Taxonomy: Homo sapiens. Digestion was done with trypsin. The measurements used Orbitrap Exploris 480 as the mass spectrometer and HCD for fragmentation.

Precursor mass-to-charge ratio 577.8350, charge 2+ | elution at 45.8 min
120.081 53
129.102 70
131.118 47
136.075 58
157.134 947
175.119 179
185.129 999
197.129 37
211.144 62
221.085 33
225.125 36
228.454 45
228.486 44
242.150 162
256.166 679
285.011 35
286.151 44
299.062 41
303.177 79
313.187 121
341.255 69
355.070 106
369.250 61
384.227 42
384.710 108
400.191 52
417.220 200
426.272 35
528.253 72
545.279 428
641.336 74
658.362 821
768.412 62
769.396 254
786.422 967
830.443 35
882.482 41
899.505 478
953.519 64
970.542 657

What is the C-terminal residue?
Arginine, written R.

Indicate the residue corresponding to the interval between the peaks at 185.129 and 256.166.
The two peaks differ by 71.037; this matches alanine (A), residue mass 71.037.

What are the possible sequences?
ALALQLQNQR
ID confidence: 99%
Competing matches: none in contention

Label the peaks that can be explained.
ion	m/z
y1	175.119
y2	303.177
y3	417.220
y4	545.279
y5	658.362
y6	786.422
y7	899.505
y8	970.542
b2	185.129
b3	256.166
b4	369.250
y2-NH3	286.151
y3-NH3	400.191
y4-NH3	528.253
y5-NH3	641.336
y6-NH3	769.396
y7-NH3	882.482
y8-NH3	953.519
a2	157.134
a4	341.255
int. LQ	242.150
int. ALQ	313.187
int. LALQ	426.272

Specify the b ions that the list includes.
b2, b3 and b4.